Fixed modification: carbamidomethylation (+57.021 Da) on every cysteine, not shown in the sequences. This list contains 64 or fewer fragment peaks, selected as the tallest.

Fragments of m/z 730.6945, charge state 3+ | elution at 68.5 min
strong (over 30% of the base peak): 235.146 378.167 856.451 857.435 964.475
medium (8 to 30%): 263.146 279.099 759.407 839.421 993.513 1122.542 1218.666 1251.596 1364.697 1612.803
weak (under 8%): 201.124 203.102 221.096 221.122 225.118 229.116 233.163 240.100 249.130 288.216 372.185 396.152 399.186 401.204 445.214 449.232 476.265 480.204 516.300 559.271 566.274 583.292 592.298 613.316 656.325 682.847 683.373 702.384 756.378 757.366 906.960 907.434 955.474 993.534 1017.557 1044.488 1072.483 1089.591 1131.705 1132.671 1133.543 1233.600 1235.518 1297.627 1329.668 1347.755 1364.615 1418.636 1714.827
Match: VYDVTTFLEEHPGGEEVLR - 0.99
PTMs: none | Precursor mass error: -1.1 ppm | Share of listed intensity explained: 69% | Order not fixed by the main ion series: V1-Y2, G14-R19
Peak annotations: [(201.124, "int. VT"), (203.102, "int. TT"), (235.146, "a2"), (279.099, "int. YD"), (378.167, "b3"), (396.152, "int. EEH"), (682.847, "y12^2"), (702.384, "y6"), (756.378, "y13^2"), (759.407, "y7"), (839.421, "y8-NH3"), (856.451, "y8"), (857.435, "y15^2"), (906.960, "y16^2"), (955.474, "y17-H2O^2"), (964.475, "y17^2"), (993.513, "y9"), (1122.542, "y10"), (1233.600, "y11-H2O"), (1251.596, "y11"), (1364.697, "y12"), (1612.803, "y14")]

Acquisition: Taxon: Oncorhynchus mykiss. Experimental condition: material: posterior intestinal mucosa; treatment: Yersinia ruckeri biotype 1 (CSF007-82) bath exposure; time: 3 days post exposure; extract: FASP tryptic digest. Cleavage enzyme: trypsin. Acquisition instrument: TripleTOF 5600.